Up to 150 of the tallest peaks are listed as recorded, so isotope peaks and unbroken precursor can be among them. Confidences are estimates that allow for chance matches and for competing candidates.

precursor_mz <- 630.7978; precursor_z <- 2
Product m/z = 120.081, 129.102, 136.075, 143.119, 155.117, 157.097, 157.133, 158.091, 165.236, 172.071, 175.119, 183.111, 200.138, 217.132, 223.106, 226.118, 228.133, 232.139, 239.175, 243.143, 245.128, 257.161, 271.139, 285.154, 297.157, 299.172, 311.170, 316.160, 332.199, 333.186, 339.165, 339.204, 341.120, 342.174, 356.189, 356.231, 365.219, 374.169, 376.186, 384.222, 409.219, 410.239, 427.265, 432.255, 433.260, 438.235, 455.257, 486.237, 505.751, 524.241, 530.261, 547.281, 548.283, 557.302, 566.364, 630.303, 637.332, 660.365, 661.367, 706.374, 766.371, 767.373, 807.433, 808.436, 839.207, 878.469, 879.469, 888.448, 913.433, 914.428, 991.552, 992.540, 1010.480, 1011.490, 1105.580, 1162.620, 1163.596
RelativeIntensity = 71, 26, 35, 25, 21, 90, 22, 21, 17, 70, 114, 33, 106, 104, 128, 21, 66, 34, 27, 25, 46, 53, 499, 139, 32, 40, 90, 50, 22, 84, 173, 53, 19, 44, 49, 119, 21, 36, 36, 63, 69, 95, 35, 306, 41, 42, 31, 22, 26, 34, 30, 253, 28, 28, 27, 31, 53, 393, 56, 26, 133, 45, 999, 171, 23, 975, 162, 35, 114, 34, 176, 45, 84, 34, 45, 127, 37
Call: SYPFEIDSFR
Probability: 90%
Modifications: none
Formula: C59H81N13O18
Mass error: -1.0 ppm
Share of listed intensity explained: 13%
Bond coverage: 7 of 9
Order taken from the database: S1-Y2, S8-F9
Assigned peaks: 766.371 is y(6) | 223.106 is a(2) | 913.433 is y(7) | 175.119 is y(1) | 1010.480 is y(8) | 120.081 is immonium F | 409.219 is y(3) | 637.332 is y(5) | 767.373 is y(6) iso1 | 136.075 is immonium Y | 524.241 is y(4) | 1011.490 is y(8) iso1 | 505.751 is y(8)^2 | 158.091 is y(1)-17
Likely co-fragmented peptide: VGNLAFLDVTGR (2+), giving 157.097 is b(2) | 232.139 is y(2) | 271.139 is b(3) | 333.186 is y(3) | 384.222 is b(4) | 432.255 is y(4) | 455.257 is b(5) | 547.281 is y(5) | 660.365 is y(6) | 807.433 is y(7) | 878.469 is y(8) | 991.552 is y(9) | 1162.620 is y(11)

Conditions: The proteins had been digested by trypsin. Analysis was carried out on Q Exactive HF.